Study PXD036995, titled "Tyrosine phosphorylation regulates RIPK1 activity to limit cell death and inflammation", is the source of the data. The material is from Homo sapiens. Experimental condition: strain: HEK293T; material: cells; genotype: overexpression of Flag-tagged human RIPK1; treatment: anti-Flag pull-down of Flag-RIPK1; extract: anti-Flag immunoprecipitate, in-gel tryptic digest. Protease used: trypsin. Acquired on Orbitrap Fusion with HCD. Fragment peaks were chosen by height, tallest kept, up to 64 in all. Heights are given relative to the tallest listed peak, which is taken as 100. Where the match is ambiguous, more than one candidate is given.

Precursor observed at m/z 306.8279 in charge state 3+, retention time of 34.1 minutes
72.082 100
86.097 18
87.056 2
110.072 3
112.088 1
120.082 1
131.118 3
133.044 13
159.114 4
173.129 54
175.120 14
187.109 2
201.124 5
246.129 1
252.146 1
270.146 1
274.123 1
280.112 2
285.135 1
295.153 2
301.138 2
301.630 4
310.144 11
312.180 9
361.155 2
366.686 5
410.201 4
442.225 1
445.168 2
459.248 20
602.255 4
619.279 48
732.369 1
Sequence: VSLC[Carbamidomethyl]FHR
Assignment confidence: very strong
Other contenders: none
Mods: carbamidomethylation on C4; Chemical formula: C40H63N13O10S; Error: +8.4 ppm; Share of listed intensity explained: 97%; Backbone bonds with an ion: 6 of 6; Source protein: Receptor-interacting serine/threonine-protein kinase 1 (RIPK1, Q13546); Location: 31-37; Residues whose order the peaks leave open: none
Matched peaks:
72.082 immonium V
86.097 immonium L/I
110.072 immonium H
112.088 immonium R-NH3
120.082 immonium F
133.044 immonium C(cam)
159.114 a(2)
173.129 int. SL-CO
175.120 y(1)
187.109 b(2)
201.124 int. SL
246.129 int. LC[Carbamidomethyl]-CO
274.123 int. LC[Carbamidomethyl]
285.135 int. FH
295.153 y(2)-NH3
301.630 y(4)-NH3^2
310.144 y(4)^2
312.180 y(2)
361.155 int. SLC[Carbamidomethyl]
366.686 y(5)^2
410.201 y(6)^2
442.225 y(3)-NH3
445.168 int. C[Carbamidomethyl]FH
459.248 y(3)
602.255 y(4)-NH3
619.279 y(4)
732.369 y(5)